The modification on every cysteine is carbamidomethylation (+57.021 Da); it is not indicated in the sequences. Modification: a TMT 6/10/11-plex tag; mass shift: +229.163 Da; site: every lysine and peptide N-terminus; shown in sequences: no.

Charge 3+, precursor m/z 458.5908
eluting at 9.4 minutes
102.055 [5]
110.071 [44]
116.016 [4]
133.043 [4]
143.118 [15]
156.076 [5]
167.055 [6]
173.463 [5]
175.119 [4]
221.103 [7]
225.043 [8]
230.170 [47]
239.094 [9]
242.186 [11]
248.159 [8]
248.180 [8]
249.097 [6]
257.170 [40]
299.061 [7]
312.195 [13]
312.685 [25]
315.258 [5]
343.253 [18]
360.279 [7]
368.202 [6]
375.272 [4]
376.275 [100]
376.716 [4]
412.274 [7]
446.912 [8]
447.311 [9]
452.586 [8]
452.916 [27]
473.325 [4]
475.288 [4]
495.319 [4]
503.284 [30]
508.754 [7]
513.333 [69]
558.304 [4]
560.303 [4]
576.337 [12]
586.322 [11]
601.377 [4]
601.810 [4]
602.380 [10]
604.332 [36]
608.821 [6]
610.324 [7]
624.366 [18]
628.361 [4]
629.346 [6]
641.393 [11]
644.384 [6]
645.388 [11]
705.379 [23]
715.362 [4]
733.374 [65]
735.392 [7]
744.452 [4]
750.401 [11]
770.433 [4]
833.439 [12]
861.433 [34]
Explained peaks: 376.275 [y1 +K], 513.333 [y2 +H], 257.170 [y2(2+)], 641.393 [y3 +Q], 770.433 [y4 +E], 343.253 [b1 +L], 503.284 [b2 +C], 604.332 [b3 +T], 733.374 [b4 +E], 861.433 [b5 +Q], 495.319 [y2-H2O], 624.366 [y3-NH3], 312.685 [y3-NH3(2+)], 376.716 [y4-H2O(2+)], 586.322 [b3-H2O], 715.362 [b4-H2O], 315.258 [a1], 475.288 [a2], 576.337 [a3], 705.379 [a4], 833.439 [a5], 452.586 [parent-H2O(3+)], 452.916 [parent-NH3(3+)], 102.055 [imm(E)], 110.071 [imm(H)], 133.043 [imm(C(cam))], 230.170 [whole tag]
Best candidate: LCTEQHK
ID confidence: 99%
PTMs: only the fixed ones
Molecular formula: C53[13C]8H102N14[15N]2O17S
Monoisotopic mass: 1372.7539 Da
Protein: Ubiquitin-like 1-activating enzyme E1A (CTHT_0025850, G0S685)
Protein's organism: Chaetomium thermophilum
Measured neutral mass: 1372.751 Da

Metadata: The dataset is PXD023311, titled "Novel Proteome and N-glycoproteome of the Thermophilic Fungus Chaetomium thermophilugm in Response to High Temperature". Species sampled: Thermochaetoides thermophila. Conditions of this sample: strain: CGMCC 3.17990; material: mycelium; medium: CCM medium; time: 3 days growth; temperature: 30, 50 and 55 °C mixed in one TMT set; fraction: 3. Proteins were cut into peptides with trypsin. These are HCD spectra acquired on Q Exactive Plus.